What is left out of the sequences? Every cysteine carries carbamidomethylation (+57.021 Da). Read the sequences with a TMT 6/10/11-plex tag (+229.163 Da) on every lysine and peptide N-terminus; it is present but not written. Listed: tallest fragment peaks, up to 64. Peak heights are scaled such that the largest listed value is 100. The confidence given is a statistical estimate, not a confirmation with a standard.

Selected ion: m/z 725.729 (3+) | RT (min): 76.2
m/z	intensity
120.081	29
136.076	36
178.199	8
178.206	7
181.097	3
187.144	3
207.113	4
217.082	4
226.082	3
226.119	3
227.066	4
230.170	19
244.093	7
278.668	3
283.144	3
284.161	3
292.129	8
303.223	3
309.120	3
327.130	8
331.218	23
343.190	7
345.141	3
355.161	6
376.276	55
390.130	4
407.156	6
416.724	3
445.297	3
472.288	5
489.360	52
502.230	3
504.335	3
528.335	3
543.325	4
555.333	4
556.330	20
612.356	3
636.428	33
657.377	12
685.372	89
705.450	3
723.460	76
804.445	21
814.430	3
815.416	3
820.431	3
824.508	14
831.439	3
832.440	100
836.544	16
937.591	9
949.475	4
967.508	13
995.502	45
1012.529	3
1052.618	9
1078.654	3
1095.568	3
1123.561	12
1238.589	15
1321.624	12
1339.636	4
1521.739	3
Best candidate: TPQEFYQDTLSFLK (confidence 0.99)
Modifications: only the fixed ones
Elemental formula: C96[13C]8H157N19[15N]2O29
Matched intensity: 88%
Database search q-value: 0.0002
Organism: Mus musculus
Neutral mass: 2174.165 Da
Annotated peaks: 120.081 F immonium; 136.076 Y immonium; 217.082 internal-DT; 226.119 internal-PQ; 230.170 intact tag; 244.093 internal-QD; 292.129 internal-YQ; 303.223 a1+; 327.130 internal-QDT-H2O; 331.218 b1+; 345.141 internal-QDT; 355.161 internal-PQE; 376.276 y1+; 407.156 internal-YQD; 489.360 y2+; 502.230 internal-PQEF; 528.335 a3+; 556.330 b3+; 636.428 y3+; 657.377 a4+; 685.372 b4+; 705.450 y4-H2O+; 723.460 y4+; 804.445 a5+; 814.430 b5-H2O+; 815.416 b5-NH3+; 832.440 b5+; 836.544 y5+; 937.591 y6+; 967.508 a6+; 995.502 b6+; 1052.618 y7+; 1095.568 a7+; 1123.561 b7+; 1238.589 b8+; 1321.624 b9-H2O+; 1339.636 b9+; 1521.739 b11-H2O+

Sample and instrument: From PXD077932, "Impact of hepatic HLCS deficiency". Species of origin: Mus musculus. Experimental condition: run type: fraction series; material: liver; genotype: Hlcs floxed; time: 24 h fasted; tmt mix: eGFP-injected control and iCre-injected Hlcs liver knockout; fraction: 10. Digestion: trypsin. The instrument was Orbitrap Fusion Lumos, and the fragmentation method was HCD.